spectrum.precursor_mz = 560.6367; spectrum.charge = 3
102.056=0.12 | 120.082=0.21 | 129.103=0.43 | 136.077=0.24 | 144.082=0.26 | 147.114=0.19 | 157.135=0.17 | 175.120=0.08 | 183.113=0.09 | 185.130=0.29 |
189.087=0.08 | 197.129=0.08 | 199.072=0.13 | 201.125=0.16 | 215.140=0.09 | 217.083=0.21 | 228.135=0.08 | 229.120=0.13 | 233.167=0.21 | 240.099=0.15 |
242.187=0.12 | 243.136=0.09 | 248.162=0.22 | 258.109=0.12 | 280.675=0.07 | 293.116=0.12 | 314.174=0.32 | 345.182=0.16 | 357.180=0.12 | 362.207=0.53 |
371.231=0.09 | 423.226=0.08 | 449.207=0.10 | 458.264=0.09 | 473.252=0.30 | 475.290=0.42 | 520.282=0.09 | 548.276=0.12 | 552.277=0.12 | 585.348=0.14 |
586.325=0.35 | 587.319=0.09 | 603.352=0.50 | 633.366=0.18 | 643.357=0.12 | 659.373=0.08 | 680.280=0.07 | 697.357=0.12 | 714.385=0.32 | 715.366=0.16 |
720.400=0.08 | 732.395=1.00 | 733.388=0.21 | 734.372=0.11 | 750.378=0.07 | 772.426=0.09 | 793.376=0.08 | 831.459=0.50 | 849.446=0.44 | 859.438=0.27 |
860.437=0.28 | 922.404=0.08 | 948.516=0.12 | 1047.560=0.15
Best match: LKEYVSEVEQINTK - 0.99
Modifications: none
Explained intensity: 63%
Backbone bonds with an ion: 11 of 13
Measured neutral mass: 1678.888 Da
Fragment assignments: 102.056: imm(E), 129.103: y(1)-H2O, 136.077: imm(Y), 147.114: y(1), 189.087: SE-CO internal, 199.072: SE-H2O internal, 201.125: EV-CO internal, 217.083: SE internal, 228.135: IN internal, 229.120: EV internal, 240.099: EQ-H2O internal, 242.187: b(2), 248.162: y(2), 258.109: EQ internal, 293.116: EY internal, 345.182: y(3)-NH3, 357.180: VEQ internal, 362.207: y(3), 371.231: b(3), 458.264: y(4)-NH3, 475.290: y(4), 520.282: KEYV internal, 585.348: y(5)-H2O, 586.325: y(5)-NH3, 603.352: y(5), 633.366: b(5), 714.385: y(6)-H2O, 715.366: y(6)-NH3, 720.400: b(6), 732.395: y(6), 831.459: y(7), 849.446: b(7), 948.516: b(8)

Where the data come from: The proteins underwent trypsin digestion. Spectra from Orbitrap Fusion Lumos, fragmentation method HCD.